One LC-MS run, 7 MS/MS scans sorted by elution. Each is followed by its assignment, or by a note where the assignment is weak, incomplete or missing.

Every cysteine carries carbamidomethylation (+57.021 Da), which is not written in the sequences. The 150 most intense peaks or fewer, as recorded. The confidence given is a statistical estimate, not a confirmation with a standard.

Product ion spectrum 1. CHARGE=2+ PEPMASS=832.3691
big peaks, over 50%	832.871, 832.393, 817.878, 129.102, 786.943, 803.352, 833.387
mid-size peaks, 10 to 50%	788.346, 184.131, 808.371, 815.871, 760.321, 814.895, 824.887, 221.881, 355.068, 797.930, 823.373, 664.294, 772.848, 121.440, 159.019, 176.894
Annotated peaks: -
ID: unassigned
Precursor neutral mass: 1662.724 Da

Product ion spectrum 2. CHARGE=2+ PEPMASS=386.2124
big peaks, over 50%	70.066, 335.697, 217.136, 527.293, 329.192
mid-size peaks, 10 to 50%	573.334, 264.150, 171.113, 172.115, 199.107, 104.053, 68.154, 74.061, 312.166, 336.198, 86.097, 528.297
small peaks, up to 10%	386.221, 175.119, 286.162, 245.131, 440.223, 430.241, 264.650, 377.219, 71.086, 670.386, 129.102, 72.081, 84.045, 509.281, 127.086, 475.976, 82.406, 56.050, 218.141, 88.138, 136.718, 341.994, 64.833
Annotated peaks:
y(1) +R	175.119
y(3) +PG	329.192
y(4) +T	430.241
y(5) +P	527.293
y(5)^2	264.150
b(2) +ML	245.131
y(3)-NH3	312.166
y(5)-H2O	509.281
a(2)	217.136
int(PT-CO)	171.113
int(PT)	199.107
imm(P)	70.066
imm(T)	74.061
imm(L/I)	86.097
imm(M)	104.053
a(2) M+1	218.141
y(5)^2 M+1	264.650
y(5) M+1	528.297
ID: MLPTPGR
Reliability: likely
Other possibilities: none
Precursor neutral mass: 770.410 Da

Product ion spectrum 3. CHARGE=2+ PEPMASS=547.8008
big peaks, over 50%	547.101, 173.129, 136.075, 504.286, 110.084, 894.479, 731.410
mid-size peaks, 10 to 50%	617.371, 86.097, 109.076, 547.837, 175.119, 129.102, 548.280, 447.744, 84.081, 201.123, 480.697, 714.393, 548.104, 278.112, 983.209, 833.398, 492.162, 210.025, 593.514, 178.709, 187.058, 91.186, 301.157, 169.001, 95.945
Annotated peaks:
y(1) +R	175.119
y(5)	504.286
y(6) +L	617.371
y(7) +N	731.410
y(8) +Y	894.479
y(8)^2	447.744
b(2) +SL	201.123
y(7)-NH3	714.393
a(2)	173.129
int(YN)	278.112
imm(K-NH3)	84.081
imm(L/I)	86.097
imm(Y)	136.075
ID: SLYNLGGSKR
Reliability: probable
Other possibilities: none
Modified residues: none
Precursor error: -0.9 ppm
Matched intensity: 56%
Protein match: Keratin, type II cytoskeletal 5 (KRT5, P13647)
Position in protein: 64-73
Precursor neutral mass: 1093.587 Da
Residues the ladder does not order: S1-L2, G6-K9

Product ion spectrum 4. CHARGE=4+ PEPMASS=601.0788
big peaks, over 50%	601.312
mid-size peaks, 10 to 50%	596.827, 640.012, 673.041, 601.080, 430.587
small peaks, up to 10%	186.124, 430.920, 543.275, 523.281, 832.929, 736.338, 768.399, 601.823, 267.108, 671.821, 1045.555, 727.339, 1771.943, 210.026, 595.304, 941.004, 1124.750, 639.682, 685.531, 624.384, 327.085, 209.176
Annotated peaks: -
ID: unidentified
Precursor neutral mass: 2400.286 Da

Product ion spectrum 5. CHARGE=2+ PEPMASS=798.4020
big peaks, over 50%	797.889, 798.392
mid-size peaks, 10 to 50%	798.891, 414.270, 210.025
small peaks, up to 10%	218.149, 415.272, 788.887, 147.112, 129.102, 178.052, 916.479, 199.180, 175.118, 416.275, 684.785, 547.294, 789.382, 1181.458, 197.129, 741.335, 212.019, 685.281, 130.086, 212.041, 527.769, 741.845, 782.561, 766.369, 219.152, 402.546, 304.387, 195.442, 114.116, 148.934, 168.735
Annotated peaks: -
ID: no confident match
Precursor neutral mass: 1594.789 Da

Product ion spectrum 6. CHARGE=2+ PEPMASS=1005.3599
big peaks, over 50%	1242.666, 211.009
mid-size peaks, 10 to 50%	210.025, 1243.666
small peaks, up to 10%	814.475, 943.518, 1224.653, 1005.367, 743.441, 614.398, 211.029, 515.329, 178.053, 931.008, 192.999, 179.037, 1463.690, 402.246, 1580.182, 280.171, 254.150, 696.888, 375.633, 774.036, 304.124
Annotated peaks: -
ID: unidentified
Precursor neutral mass: 2008.705 Da

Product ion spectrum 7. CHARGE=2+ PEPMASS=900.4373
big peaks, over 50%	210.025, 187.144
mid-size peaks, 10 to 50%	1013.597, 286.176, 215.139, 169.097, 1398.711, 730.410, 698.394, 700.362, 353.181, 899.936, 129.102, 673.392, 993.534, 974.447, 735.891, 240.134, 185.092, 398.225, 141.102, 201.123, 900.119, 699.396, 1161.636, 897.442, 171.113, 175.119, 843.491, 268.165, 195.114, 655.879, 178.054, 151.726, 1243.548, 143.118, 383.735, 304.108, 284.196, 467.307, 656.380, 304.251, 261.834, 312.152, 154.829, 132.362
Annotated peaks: -
ID: unidentified
Precursor neutral mass: 1798.860 Da

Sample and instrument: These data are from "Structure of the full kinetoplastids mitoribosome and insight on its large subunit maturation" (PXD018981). Organisms in this study: Leishmania tarentolae and Trypanosoma cruzi cruzi. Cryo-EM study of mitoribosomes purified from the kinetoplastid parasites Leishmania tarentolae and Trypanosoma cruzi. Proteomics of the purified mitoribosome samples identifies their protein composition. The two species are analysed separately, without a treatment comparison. The protease used was trypsin. Recorded on Q Exactive.